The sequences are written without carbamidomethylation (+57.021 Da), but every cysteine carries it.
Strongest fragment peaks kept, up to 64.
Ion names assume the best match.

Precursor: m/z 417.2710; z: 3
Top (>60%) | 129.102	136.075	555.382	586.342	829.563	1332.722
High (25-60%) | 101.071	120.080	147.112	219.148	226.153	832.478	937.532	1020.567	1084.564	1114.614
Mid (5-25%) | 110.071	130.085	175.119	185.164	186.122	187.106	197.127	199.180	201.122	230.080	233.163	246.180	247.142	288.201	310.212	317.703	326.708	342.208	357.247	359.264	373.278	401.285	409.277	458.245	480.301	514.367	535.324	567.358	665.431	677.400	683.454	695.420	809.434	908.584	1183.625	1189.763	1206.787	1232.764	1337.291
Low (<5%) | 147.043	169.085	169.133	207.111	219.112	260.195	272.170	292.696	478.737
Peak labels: 101.07 [imm. Q]; 129.10 [y1-H2O]; 130.09 [y1-NH3]; 147.11 [y1]; 246.18 [y2]; 342.21 [b3]; 359.26 [y3]; 555.38 [y5]; 567.36 [b5]; 677.40 [b6-H2O]; 695.42 [b6]; 908.58 [y8]
Ranked matches:
1. [Carbamyl]-GKLPKQPVIVK (low, 60%)
Observed mass: 1248.791 Da

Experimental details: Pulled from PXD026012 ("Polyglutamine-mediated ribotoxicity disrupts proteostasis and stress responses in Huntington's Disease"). The study covers Homo sapiens and Mus musculus. Peptides were generated by digestion with trypsin. Processing: isotope clusters collapsed and converted to charge 1; other peaks left as measured.